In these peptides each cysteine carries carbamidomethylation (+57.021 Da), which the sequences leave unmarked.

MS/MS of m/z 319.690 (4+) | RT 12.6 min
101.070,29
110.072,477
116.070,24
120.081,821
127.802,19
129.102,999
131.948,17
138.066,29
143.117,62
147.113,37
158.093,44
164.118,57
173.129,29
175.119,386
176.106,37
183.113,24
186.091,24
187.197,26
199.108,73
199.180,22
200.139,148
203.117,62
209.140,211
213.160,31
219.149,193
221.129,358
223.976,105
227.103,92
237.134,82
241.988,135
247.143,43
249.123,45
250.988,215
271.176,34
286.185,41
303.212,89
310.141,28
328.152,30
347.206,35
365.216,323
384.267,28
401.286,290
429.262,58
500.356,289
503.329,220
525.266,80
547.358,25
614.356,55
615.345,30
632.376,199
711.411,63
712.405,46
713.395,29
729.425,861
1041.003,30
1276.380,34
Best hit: TFVAKPETVKR, very strong
PTMs: none; Calculated mass: 1274.7347 Da; Cleavages seen: 7 of 10; Organism: Vibrio cholerae; Observed mass: 1274.731 Da; Stretches of unproven order: T1-F2, V3-A4, T8-V9
Peak labels: 120.081 [immonium F] | 158.093 [y1-NH3] | 175.119 [y1] | 199.108 [PE-CO internal] | 200.139 [AK internal] | 219.149 [FV-CO internal] | 221.129 [a2] | 227.103 [PE internal] | 247.143 [FV internal] | 249.123 [b2] | 286.185 [y2-NH3] | 303.212 [y2] | 310.141 [PET-H2O internal] | 328.152 [PET internal] | 365.216 [y6²⁺] | 429.262 [y7²⁺] | 503.329 [y4] | 614.356 [y5-H2O] | 615.345 [y5-NH3] | 632.376 [y5] | 711.411 [y6-H2O] | 712.405 [y6-NH3] | 729.425 [y6]

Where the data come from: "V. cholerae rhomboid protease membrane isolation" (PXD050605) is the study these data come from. Species: Vibrio cholerae O1 biovar El Tor str. N16961. Sample details: strain: N16961; material: membrane fraction; fraction: gel band 10. The enzyme used for digestion was trypsin. Spectrometer: Orbitrap Fusion Lumos.